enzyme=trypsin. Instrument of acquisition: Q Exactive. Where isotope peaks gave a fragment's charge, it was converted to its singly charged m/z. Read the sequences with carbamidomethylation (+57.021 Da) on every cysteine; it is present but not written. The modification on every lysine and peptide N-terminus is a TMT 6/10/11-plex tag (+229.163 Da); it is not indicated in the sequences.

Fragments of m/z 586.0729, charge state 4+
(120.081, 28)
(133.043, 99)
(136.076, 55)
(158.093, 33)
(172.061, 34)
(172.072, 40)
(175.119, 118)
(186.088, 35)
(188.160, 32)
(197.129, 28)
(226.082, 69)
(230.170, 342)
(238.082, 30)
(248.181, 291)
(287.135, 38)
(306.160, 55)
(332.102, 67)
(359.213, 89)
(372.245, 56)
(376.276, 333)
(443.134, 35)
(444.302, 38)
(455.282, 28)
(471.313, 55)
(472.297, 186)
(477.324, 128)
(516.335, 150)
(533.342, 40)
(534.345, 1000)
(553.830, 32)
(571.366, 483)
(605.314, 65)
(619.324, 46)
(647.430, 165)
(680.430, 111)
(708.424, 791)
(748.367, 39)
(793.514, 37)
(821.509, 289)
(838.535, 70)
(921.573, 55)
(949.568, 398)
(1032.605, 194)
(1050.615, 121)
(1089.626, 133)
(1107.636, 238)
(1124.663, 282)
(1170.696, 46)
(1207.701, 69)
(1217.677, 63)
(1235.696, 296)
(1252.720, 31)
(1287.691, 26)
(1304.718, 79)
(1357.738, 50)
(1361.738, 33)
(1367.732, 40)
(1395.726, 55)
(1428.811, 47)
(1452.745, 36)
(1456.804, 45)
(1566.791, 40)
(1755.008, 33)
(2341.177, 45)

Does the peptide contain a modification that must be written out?
Nope.

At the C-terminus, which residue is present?
Lysine [K].

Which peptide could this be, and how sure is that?
EIVHLQTGQCGNQIGTK (prob. 99%)

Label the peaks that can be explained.
133.043: imm. C(cam); 158.093: int. GQ-CO; 172.072: int. GN; 186.088: int. GQ; 230.170: whole tag; 287.135: int. QTG; 332.102: int. CGN; 359.213: b1; 376.276: y1; 444.302: a2; 472.297: b2; 477.324: y2; 516.335: y3-H2O; 534.345: y3; 571.366: b3; 647.430: y4; 680.430: a4; 708.424: b4; 793.514: a5; 821.509: b5; 921.573: a6; 949.568: b6; 1032.605: b7-H2O; 1050.615: b7; 1089.626: b8-H2O; 1107.636: b8; 1207.701: a9; 1217.677: b9-H2O; 1235.696: b9; 1367.732: a10; 1395.726: b10; 1452.745: b11; 1566.791: b12

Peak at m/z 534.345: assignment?
That peak, m/z 534.345, is y3: the last 3 residues (GTK), charge 1+.

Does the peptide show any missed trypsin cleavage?
None.

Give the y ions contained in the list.
y1, y2, y3 and y4.